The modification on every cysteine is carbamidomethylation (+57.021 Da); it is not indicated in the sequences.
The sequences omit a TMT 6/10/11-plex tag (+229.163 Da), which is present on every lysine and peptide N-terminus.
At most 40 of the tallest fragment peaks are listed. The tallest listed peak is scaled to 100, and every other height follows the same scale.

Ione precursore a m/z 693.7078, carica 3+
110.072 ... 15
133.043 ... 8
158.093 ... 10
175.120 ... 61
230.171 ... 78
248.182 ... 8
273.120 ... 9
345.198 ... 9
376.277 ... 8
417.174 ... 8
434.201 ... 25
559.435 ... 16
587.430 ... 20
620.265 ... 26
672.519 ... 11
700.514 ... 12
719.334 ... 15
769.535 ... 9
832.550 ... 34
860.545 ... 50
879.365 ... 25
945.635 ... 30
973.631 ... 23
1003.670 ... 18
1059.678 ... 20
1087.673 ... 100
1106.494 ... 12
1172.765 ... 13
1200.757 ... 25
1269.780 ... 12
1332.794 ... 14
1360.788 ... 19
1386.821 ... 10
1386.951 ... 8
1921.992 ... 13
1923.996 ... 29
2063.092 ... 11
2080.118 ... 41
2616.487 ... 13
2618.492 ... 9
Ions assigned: {"y(1)": 175.120, "y(4)": 434.201, "y(6)": 620.265, "y(7)": 719.334, "y(8)": 879.365, "y(10)": 1106.494, "b(1)": 587.430, "b(2)": 700.514, "b(3)": 860.545, "b(4)": 973.631, "b(5)": 1087.673, "b(6)": 1200.757, "b(7)": 1360.788, "y(1)-NH3": 158.093, "y(2)-NH3": 273.120, "y(4)-NH3": 417.174, "a(1)": 559.435, "a(2)": 672.519, "a(3)": 832.550, "a(4)": 945.635, "a(5)": 1059.678, "a(6)": 1172.765, "a(7)": 1332.794, "immonium C(cam)": 133.043, "cleaved tag": 230.171}
Shortlist:
1. KLCLNICVGESGDR | 0.99
Modified residues: only the fixed ones | Precursor mass error: -0.1 ppm | Intensity explained: 76% | Cleavages seen: 10 of 13 | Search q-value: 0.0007 | Species: Homo sapiens

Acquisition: Sampled organism(s): Homo sapiens. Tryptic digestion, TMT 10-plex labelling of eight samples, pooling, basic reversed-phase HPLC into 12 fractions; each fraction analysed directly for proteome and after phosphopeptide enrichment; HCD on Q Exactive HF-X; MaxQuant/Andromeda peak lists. Experimental condition: strain: iPSC line with NKX2-1 GFP and SFTPC tdTomato reporters; material: iPSC-derived alveolar epithelial type 2 cells; genotype: doxycycline-inducible KRAS G12D in AAVS1; extract: whole proteome; tmt mix: doxycycline vs vehicle. Protein digestion was performed with trypsin. Acquisition instrument: Q Exactive HF-X. These are deconvoluted peaks, so an ion of higher charge, the precursor included, can appear at its 1+ m/z.